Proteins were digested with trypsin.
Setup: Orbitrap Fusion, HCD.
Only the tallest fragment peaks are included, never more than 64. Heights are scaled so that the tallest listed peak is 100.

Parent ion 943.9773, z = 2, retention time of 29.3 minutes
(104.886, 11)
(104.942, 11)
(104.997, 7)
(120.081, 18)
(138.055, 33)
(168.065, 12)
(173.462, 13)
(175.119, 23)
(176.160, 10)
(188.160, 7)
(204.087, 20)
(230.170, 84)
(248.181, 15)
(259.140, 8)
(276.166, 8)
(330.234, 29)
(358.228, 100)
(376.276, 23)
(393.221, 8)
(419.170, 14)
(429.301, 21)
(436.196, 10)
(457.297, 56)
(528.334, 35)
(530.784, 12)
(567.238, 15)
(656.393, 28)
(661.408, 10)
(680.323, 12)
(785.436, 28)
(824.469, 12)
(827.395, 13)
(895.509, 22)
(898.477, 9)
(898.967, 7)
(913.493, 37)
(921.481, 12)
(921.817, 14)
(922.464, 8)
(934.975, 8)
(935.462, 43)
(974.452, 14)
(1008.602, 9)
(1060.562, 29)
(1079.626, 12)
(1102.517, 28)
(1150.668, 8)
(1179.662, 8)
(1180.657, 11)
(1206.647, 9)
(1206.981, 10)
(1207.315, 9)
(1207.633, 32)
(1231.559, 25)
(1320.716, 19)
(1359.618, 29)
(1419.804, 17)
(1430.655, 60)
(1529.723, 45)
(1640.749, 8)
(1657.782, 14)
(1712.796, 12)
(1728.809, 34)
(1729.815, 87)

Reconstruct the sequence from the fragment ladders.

Precursor m/z 943.9773 at 2+ works out to 1885.940 Da neutral mass.

y ions, from the C-terminus, starting at water plus a proton (19.018):
y1 175.119: +156.101 = R
y2 276.166: +101.047 = T
y3 436.196: +160.030 = C(+57.02)
y4 567.238: +131.042 = M
y5 680.323: +113.085 = L/I
y6 827.395: +147.072 = F
y7 974.452: +147.057 = F
y8 1102.517: +128.065 = Q
y9 1231.559: +129.042 = E
y10 1359.618: +128.059 = Q
y11 1430.655: +71.037 = A
y12 1529.723: +99.068 = V
Intact peptide (MH+) less the final y ion: 357.22 = Q with the terminal +229.16

Starting from a proton (1.007), the b series reads from the N-terminus:
b1 358.228: +357.221 = Q with the terminal +229.16
b2 457.297: +99.069 = V
b3 528.334: +71.037 = A
b4 656.393: +128.059 = Q
b5 785.436: +129.043 = E
b6 913.493: +128.057 = Q
b7 1060.562: +147.069 = F
b8 1207.633: +147.071 = F
b9 1320.716: +113.083 = L/I

[TMT6plex]-QVAQEQFFLMC[Carbamidomethyl]TR matches; calculated mass 1885.938 Da. Note that the steps do not separate L from I.

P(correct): 99%
Matched peaks: y1+ (175.119), y2+ (276.166), y3+ (436.196), y4+ (567.238), y5+ (680.323), y6+ (827.395), y7+ (974.452), y8+ (1102.517), y9+ (1231.559), y10+ (1359.618), y11+ (1430.655), y12+ (1529.723), b1+ (358.228), b2+ (457.297), b3+ (528.334), b4+ (656.393), b5+ (785.436), b6+ (913.493), b7+ (1060.562), b8+ (1207.633), b9+ (1320.716), y2-NH3+ (259.140), y3-NH3+ (419.170), a1+ (330.234), a2+ (429.301), precursor-H2O++ (934.975), precursor-NH3++ (935.462), Imm-F (120.081), intact tag (230.170)